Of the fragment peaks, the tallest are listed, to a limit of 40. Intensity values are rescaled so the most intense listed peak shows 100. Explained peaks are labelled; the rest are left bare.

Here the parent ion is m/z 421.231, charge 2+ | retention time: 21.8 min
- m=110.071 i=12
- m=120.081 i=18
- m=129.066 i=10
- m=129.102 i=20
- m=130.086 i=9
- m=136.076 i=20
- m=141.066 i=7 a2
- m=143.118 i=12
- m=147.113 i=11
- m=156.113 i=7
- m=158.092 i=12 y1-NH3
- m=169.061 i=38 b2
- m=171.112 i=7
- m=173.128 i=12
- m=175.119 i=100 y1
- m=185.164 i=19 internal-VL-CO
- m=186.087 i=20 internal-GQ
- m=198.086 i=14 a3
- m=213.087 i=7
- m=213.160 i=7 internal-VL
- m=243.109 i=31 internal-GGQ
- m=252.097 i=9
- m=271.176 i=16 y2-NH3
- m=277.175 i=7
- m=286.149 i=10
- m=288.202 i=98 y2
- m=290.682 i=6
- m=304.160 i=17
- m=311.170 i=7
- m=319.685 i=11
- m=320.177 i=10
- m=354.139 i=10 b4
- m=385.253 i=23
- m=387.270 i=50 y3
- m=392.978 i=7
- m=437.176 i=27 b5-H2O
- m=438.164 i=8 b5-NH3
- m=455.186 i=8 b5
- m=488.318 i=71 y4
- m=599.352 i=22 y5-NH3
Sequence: [-17.0265]-QGGQTVLR (secure, 99%)
Intensity explained: 69%; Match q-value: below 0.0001; Measured neutral mass: 840.447 Da; Residues whose order the peaks leave open: Q1-G2, G3-Q4

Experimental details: Peptides were generated by digestion with trypsin. Instrument used: Q Exactive. Fragmentation used: HCD.